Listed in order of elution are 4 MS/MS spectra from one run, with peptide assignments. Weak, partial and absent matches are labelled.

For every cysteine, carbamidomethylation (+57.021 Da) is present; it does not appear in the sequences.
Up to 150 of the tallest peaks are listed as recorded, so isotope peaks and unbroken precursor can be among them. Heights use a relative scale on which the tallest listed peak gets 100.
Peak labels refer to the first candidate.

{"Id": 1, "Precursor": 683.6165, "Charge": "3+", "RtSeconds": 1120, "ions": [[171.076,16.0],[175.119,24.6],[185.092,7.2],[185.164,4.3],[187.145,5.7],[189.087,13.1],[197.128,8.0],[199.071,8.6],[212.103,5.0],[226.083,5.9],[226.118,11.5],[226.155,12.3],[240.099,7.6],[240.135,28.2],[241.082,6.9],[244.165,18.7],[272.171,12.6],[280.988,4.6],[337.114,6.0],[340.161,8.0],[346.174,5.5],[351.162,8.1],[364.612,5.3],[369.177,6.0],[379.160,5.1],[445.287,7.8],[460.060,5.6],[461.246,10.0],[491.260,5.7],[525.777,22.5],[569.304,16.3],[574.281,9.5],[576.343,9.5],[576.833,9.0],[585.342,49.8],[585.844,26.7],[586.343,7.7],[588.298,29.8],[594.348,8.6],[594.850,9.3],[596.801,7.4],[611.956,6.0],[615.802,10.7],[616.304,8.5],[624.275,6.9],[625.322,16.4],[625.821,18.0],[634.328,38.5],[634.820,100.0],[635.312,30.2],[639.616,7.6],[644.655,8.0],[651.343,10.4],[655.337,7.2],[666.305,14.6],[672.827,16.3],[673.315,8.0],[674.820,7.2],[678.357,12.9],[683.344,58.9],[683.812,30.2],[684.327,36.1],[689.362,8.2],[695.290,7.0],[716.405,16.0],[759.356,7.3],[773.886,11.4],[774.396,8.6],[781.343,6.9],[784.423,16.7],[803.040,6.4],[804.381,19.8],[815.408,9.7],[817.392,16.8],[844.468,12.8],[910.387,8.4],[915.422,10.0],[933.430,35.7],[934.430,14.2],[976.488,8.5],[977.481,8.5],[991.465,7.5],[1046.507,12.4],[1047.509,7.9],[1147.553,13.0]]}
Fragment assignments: 175.119: y1, 189.087: a2, 199.071: b2-18, 445.287: y4, 574.281: y10^2, 615.802: y11-98^2, 616.304: y11-98^2 isotope, 672.827: y12-98^2, 689.362: y6, 804.381: y7, 915.422: y8-18, 933.430: y8, 934.430: y8 isotope, 1046.507: y9, 1047.509: y9 isotope, 1147.553: y10
Ranked matches:
1) ESSDSTNT[+79.9663]TIEDEDAKAR [low, 50%]
2) ESSDS[+79.9663]TNTTIEDEDAKAR [very low, 15%]
3) ES[+79.9663]SDSTNTTIEDEDAKAR [very low, 15%]
4) ESS[+79.9663]DSTNTTIEDEDAKAR [very low, 10%]
Too few site-determining ions to place the modification firmly.
Protein match: Calcium/calmodulin-dependent protein kinase type II subunit beta (Camk2b, P28652)
Measured neutral mass: 2047.828 Da

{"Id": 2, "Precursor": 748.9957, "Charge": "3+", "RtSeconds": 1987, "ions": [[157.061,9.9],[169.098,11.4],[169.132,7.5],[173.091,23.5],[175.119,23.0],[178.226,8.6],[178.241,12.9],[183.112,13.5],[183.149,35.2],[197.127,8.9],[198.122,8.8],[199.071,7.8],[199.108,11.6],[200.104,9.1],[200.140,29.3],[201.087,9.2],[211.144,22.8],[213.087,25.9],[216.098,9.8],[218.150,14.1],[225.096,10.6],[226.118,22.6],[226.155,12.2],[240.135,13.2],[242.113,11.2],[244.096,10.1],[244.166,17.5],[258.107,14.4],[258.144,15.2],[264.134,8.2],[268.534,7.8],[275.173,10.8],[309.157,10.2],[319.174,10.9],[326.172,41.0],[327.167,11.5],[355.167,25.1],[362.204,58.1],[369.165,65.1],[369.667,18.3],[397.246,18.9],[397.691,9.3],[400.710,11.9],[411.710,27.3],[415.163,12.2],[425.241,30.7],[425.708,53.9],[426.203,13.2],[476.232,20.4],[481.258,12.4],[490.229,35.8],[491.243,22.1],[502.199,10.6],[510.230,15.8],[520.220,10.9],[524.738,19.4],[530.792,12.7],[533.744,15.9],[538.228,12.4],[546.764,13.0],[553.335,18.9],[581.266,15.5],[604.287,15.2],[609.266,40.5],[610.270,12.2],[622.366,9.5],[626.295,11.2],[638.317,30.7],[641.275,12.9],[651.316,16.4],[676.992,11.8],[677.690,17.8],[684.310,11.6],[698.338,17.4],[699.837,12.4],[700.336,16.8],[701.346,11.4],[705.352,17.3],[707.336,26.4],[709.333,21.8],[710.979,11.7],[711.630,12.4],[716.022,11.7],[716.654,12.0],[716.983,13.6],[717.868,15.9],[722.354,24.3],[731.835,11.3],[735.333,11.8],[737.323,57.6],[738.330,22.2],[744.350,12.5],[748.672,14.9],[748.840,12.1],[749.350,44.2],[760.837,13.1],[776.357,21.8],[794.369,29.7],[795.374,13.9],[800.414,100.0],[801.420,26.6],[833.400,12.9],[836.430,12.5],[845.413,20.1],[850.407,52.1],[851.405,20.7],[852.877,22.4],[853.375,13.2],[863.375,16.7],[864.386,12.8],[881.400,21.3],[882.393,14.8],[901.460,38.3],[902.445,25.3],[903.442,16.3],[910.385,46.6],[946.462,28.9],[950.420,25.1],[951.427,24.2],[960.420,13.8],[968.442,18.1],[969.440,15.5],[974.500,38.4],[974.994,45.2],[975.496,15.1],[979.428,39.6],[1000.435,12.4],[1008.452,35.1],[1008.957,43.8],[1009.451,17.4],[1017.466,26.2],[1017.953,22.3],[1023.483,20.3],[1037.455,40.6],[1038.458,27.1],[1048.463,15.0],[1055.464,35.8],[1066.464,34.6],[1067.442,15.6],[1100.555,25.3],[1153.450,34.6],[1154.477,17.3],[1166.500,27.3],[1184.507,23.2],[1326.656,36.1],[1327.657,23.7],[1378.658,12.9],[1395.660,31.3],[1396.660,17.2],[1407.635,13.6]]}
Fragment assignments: 173.091: y3-17^2, 183.149: a2, 211.144: b2, 258.144: y2-17, 275.173: y2, 326.172: b3, 362.204: y3, 397.691: y7-98^2, 425.708: b8^2, 491.243: y4, 538.228: int. PDSTH, 546.764: b10^2, 609.266: int. PDSTHA, 610.270: int. PDSTHA isotope, 638.317: y5, 651.316: b6, 707.336: y6-98, 722.354: b7, 794.369: y7-98, 795.374: y7-98 isotope, 850.407: b8, 851.405: b8 isotope, 881.400: y8-98, 946.462: b9-17, 960.420: y17^2, 968.442: y9-98, 969.440: y9-98 isotope, 1017.466: y19-98^2, 1055.464: y10-98, 1066.464: y19^2, 1153.450: y10, 1184.507: y11-98
Ranked matches:
1) IPDSTHAQLESSSSS[+79.9663]FESQK [medium, 75%]
2) IPDSTHAQLESSSS[+79.9663]SFESQK [very low, 20%]
3) IPDSTHAQLESSS[+79.9663]SSFESQK [very low, 5%]
Too few site-determining ions to place the modification firmly.
Protein match: Regulating synaptic membrane exocytosis protein 2 (Rims2, Q9EQZ7)
Measured neutral mass: 2243.965 Da

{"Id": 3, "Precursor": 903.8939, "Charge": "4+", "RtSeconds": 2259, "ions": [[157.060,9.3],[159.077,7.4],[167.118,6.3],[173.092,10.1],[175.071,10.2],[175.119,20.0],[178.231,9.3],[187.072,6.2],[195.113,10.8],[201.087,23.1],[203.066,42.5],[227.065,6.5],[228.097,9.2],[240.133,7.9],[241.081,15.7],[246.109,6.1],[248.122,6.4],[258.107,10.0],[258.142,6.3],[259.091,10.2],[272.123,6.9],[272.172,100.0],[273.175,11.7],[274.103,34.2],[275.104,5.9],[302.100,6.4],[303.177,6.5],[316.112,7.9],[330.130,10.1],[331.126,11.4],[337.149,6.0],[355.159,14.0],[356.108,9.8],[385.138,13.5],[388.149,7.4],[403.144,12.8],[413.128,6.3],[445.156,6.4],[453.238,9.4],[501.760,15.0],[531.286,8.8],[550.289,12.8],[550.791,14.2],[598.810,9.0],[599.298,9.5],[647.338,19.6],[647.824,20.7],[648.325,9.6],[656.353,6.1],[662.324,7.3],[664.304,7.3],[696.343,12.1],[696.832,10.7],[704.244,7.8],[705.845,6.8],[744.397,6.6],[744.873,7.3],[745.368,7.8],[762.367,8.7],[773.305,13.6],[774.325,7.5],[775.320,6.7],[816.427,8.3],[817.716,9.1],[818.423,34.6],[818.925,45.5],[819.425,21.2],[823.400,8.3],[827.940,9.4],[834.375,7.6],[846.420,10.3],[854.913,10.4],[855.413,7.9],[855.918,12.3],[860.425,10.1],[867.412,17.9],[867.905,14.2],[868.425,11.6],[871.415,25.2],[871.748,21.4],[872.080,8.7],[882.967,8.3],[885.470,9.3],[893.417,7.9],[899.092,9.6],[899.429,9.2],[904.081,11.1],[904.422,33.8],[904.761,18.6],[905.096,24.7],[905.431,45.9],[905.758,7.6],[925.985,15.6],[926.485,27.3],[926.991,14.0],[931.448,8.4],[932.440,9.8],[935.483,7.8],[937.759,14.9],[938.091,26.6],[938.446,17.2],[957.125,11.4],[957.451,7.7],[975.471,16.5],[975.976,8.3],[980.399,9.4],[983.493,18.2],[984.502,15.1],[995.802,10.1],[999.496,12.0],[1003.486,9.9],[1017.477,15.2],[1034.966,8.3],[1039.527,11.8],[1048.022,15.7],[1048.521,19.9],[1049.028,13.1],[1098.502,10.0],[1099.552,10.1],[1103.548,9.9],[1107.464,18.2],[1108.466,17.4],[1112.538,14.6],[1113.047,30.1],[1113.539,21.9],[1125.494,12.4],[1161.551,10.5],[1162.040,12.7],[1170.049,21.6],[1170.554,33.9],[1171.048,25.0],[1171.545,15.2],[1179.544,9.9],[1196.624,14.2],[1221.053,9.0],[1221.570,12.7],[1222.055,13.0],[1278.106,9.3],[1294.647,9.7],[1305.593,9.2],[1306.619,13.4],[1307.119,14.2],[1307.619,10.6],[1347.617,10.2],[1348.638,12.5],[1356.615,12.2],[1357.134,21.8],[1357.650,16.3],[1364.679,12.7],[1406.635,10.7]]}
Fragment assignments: 175.071: a2, 175.119: y1, 203.066: b2, 246.109: a3, 272.123: int. DGV, 272.172: y2, 273.175: y2 isotope, 274.103: b3, 275.104: b3 isotope, 302.100: int. EDG, 316.112: int. DAE, 330.130: int. AEE, 331.126: int. SQD, 355.159: y5^2, 385.138: b4-18, 403.144: b4, 445.156: int. DAEE, 704.244: b7, 705.845: y12-98^2, 818.423: y14-98^2, 818.925: y14-98^2 isotope, 819.425: y14-98^2 2nd isotope, 867.412: y14^2, 925.985: y16-98^2, 926.485: y16-98^2 isotope, 926.991: y16-98^2 2nd isotope, 931.448: y15^2, 935.483: y7, 983.493: y17-98^2, 1048.022: y18-98^2, 1048.521: y18-98^2 isotope, 1049.028: y18-98^2 2nd isotope, 1112.538: y19-98^2, 1113.047: y19-98^2 isotope, 1161.551: y19^2, 1170.049: y20-98^2, 1170.554: y20-98^2 isotope, 1171.048: y20-98^2 2nd isotope, 1171.545: y20-98^2 3rd isotope, 1179.544: y9, 1356.615: y24-98^2
Ranked matches:
1) SDAEEDGVTGSQDEEDSKPKAEEDEILNRS[+79.9663]PR [high, 99%]
Protein match: Calnexin (Canx, P35564)
Measured neutral mass: 3611.546 Da

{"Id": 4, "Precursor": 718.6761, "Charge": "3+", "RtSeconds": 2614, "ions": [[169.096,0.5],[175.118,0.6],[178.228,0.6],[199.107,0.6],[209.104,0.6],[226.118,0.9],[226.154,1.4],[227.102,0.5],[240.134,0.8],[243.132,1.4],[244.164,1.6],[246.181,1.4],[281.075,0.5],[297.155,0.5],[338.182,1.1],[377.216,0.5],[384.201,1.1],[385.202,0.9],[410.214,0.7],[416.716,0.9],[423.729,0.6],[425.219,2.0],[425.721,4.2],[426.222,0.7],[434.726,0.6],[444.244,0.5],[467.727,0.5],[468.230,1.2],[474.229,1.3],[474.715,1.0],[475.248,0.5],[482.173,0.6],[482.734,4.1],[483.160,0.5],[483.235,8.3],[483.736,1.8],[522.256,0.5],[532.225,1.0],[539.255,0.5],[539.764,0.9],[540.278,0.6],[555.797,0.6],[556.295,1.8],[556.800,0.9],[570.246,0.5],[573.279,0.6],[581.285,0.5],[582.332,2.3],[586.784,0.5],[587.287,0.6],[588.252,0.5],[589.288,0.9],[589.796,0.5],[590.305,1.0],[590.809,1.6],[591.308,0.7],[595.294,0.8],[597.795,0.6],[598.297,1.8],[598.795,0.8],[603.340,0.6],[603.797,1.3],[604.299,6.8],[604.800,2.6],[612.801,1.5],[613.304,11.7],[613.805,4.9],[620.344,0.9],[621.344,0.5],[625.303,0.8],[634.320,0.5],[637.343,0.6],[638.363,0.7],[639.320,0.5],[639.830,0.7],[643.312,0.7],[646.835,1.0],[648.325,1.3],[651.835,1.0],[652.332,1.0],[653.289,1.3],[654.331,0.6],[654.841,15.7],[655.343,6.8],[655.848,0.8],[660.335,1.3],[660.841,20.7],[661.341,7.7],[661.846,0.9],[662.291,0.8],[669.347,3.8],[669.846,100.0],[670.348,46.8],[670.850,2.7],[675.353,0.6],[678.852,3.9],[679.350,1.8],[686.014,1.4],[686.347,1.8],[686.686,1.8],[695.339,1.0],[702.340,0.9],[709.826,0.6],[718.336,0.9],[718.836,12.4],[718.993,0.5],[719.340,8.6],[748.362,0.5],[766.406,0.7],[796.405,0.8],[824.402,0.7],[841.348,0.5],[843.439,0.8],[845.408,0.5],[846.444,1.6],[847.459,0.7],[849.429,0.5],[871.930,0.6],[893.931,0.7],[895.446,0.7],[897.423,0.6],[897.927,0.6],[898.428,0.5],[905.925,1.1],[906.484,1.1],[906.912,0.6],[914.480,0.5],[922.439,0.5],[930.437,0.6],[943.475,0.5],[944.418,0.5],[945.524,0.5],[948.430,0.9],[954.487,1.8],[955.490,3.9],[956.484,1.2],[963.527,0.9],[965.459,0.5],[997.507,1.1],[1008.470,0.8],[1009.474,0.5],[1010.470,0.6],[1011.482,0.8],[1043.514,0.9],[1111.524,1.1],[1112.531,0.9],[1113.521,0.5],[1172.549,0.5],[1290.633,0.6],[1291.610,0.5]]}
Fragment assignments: 246.181: y2, 410.214: b4-98, 423.729: b8-98^2, 475.248: y4, 522.256: b9^2, 603.340: y5, 620.344: b6-98, 621.344: b6-98 isotope, 686.014: parent-98^3, 686.347: parent-98^3 isotope, 686.686: parent-98^3 2nd isotope, 766.406: y6, 846.444: b8-98, 895.446: y7, 897.423: b15^2, 897.927: b15^2 isotope, 898.428: b15^2 2nd isotope, 905.925: b16-98^2, 944.418: b8, 945.524: b9-98, 1010.470: y8, 1111.524: y9, 1112.531: y9 isotope, 1290.633: b12-98
Ranked matches:
1) S[+79.9663]PSRPLPEVTDEYKNDVK [low, 45%]
2) SPS[+79.9663]RPLPEVTDEYKNDVK [very low, 10%]
Too few site-determining ions to place the modification firmly.
Measured neutral mass: 2153.006 Da

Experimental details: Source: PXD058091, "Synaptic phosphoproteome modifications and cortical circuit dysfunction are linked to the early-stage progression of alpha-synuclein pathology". Taxonomy: Mus musculus. Recorded for this sample: strain: C57; material: sensorimotor cortex homogenate; treatment: alpha-synuclein preformed fibrils; time: 3 months post-injection; extract: phosphopeptide enrichment (PolyMAC). Cleavage enzyme: trypsin. Precursors were fragmented using HCD; instrument: Orbitrap Fusion Lumos.